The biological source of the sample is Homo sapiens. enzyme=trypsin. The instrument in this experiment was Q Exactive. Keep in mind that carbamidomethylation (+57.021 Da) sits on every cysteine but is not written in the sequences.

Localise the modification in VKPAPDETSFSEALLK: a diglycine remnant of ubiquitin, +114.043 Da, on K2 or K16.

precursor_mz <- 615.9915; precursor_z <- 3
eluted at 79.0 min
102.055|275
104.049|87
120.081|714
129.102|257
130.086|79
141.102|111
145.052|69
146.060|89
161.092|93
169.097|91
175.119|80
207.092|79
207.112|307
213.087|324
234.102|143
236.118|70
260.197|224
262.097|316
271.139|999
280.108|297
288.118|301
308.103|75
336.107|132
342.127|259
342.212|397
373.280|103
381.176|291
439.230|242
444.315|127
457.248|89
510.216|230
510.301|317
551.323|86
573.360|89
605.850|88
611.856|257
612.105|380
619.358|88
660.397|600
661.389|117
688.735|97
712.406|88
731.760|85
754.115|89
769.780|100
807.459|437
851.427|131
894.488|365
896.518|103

Modified at K2: VK[GG]PAPDETSFSEALLK. The site that agrees with b2 at 342.212, y6 at 660.397 and y7 at 807.459 is K2 and not K16.

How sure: very strong, 99%
Peak annotations: 260.20 -> y2; 373.28 -> y3; 444.32 -> y4; 573.36 -> y5; 660.40 -> y6; 807.46 -> y7; 894.49 -> y8; 342.21 -> b2; 510.30 -> b4; 851.43 -> b7; 129.10 -> y1-H2O; 130.09 -> y1-NH3; 439.23 -> y8-NH3²⁺; 288.12 -> internal SEA; 342.13 -> internal PDE; 381.18 -> internal PAPD; 510.22 -> internal PAPDE; 102.06 -> imm E; 120.08 -> imm F